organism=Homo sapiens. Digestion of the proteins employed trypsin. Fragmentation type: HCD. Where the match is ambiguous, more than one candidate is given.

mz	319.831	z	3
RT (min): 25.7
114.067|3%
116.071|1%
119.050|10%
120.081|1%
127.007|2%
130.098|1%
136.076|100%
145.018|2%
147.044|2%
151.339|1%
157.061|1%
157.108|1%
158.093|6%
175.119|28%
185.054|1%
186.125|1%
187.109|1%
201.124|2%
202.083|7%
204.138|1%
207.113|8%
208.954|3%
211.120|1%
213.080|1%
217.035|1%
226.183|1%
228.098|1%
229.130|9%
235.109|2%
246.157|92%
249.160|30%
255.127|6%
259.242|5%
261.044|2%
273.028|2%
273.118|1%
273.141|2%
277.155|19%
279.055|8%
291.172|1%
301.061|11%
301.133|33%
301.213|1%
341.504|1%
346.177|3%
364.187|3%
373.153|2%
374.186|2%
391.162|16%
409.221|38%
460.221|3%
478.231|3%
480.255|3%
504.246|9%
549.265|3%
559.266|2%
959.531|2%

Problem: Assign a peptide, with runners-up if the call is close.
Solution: YLSNAYAR, high, 99%

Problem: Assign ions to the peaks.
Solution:
136.08 → imm. Y
246.16 → y2
409.22 → y3
249.16 → a2
175.12 → y1
277.16 → b2
229.13 → y2-NH3
207.11 → int AY-CO
202.08 → int SN
158.09 → y1-NH3
480.26 → y4
478.23 → b4
346.18 → b3-H2O
364.19 → b3
549.27 → b5
460.22 → b4-H2O
235.11 → int AY
201.12 → int LS
273.12 → int SNA
157.11 → y1-H2O

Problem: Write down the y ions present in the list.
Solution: y1, y2, y3 and y4.